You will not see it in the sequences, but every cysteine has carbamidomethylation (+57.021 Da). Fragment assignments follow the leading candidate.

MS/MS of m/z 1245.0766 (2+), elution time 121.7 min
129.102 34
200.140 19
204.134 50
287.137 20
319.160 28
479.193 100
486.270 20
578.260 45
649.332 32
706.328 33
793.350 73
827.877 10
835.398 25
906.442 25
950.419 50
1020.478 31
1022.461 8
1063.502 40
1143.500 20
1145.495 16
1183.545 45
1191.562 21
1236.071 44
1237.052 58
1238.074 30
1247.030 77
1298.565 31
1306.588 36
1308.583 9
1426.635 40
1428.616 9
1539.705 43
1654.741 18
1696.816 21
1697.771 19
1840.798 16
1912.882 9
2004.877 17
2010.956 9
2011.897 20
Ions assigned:
- y2, 204.134
- y3, 319.160
- y4, 479.193
- y5, 578.260
- y6, 706.328
- y7, 793.350
- y8, 906.442
- y9, 1020.478
- y10, 1183.545
- y11, 1298.565
- y13, 1426.635
- y14, 1539.705
- y15, 1654.741
- y15^2, 827.877
- y17, 1840.798
- y22^2, 1145.495
- b2, 200.140
- b6, 486.270
- b7, 649.332
- b9, 835.398
- b10, 950.419
- b11, 1063.502
- b13, 1191.562
- b14, 1306.588
- b20, 2010.956
- b22^2, 1143.500
- y1-H2O, 129.102
- parent-H2O^2, 1236.071
- internal-TGGA, 287.137
Rank 1: AKTGGAYGEDLGADYNLSQVCDGK [confident, 99%]
PTMs: only the fixed ones | Chemical formula: C104H161N29O40S | Theoretical neutral mass: 2488.1176 Da | Cleavages seen: 16 of 23 | Source protein: Fatty acid synthase (FASN, P49327) | Location: 2448-2471 | Neutral mass: 2488.139 Da | Order taken from the database: A1-K2, T3-A6, G8-E9, G12-A13, G23-K24

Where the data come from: Sample from Homo sapiens. The sample: material: breast tumour tissue (FFPE) spiked with super-SILAC mix. The digestion used trypsin. Frag. method: HCD.